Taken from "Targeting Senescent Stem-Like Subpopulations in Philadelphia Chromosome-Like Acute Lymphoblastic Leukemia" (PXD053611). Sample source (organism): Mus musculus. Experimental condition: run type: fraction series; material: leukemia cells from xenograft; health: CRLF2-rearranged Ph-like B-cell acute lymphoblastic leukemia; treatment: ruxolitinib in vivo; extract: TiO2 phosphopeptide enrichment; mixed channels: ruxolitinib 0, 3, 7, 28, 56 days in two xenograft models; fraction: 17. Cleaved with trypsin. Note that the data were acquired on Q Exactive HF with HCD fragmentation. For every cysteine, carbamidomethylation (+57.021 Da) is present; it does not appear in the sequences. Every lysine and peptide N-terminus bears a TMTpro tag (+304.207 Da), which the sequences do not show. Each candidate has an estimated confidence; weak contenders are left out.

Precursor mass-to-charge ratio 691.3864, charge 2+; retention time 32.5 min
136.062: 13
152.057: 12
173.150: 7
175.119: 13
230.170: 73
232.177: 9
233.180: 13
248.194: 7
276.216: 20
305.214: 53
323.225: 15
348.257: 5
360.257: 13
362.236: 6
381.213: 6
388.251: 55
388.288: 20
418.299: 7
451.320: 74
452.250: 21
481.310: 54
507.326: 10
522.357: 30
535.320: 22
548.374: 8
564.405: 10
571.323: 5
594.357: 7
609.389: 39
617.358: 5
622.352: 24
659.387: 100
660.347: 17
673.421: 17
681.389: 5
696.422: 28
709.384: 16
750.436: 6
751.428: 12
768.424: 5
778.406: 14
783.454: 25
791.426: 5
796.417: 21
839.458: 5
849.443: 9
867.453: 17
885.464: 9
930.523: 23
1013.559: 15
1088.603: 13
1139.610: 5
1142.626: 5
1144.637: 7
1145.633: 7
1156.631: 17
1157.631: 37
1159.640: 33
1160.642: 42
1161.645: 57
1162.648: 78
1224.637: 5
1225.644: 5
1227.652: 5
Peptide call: M[+15.9949]FSSSAK, 99%
Modifications: oxidation on M1 | Chemical formula: C48[13C]14H102N10[15N]4O18S | Monoisotopic mass: 1380.7568 Da | Precursor mass error: +1.0 ppm | Backbone bonds with an ion: 6 of 6 | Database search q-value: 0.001 | Protein: Small ribosomal subunit protein eS7 (Rps7, P62082) | Position in protein: 1-7 | Taxon: Mus musculus | Neutral mass: 1380.758 Da | Order taken from the database: none
Identified fragments: y(1)+ = 451.320, y(2)+ = 522.357, y(3)+ = 609.389, y(4)+ = 696.422, y(5)+ = 783.454, y(6)+ = 930.523, b(1)+ = 452.250, b(2)-CH4SO+ = 535.320, b(3)-CH4SO+ = 622.352, b(4)-CH4SO+ = 709.384, b(5)-CH4SO+ = 796.417, b(6)-CH4SO+ = 867.453, a(2)+ = 571.323, precursor-CH4SO++ = 659.387, cleaved tag = 305.214